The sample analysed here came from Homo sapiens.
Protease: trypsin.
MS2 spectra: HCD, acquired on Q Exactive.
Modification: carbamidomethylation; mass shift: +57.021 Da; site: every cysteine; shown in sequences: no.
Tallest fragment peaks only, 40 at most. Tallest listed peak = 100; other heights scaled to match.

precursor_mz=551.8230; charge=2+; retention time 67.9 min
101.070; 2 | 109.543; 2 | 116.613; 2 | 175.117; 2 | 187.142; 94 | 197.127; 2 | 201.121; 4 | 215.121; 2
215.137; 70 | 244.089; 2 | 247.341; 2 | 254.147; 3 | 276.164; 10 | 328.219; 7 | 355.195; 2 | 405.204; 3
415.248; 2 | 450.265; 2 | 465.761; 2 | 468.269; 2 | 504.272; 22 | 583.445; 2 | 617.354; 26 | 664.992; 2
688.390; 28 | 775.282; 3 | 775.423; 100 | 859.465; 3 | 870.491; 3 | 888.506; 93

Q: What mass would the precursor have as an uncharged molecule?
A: Subtract 1.00728 from the m/z and multiply the result by 2: 1101.631 Da.

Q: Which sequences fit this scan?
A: TLLSALVETR
Confidence: near certain

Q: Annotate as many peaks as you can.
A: y1 = 175.117, a2 = 187.142, b2-H2O = 197.127, internal-LS = 201.121, b2 = 215.137, y2 = 276.164, b3 = 328.219, y3 = 405.204, b4 = 415.248, y4 = 504.272, y5 = 617.354, y6 = 688.390, y7 = 775.423, y8-H2O = 870.491, y8 = 888.506

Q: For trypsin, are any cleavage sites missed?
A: No.

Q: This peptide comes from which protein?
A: Alpha-1-antichymotrypsin (SERPINA3, P01011), residues 381 to 390.

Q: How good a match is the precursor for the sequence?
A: m/z (calc) = 551.8270; error = -7.2 ppm.

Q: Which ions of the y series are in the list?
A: y1, y2, y3, y4, y5, y6, y7 and y8.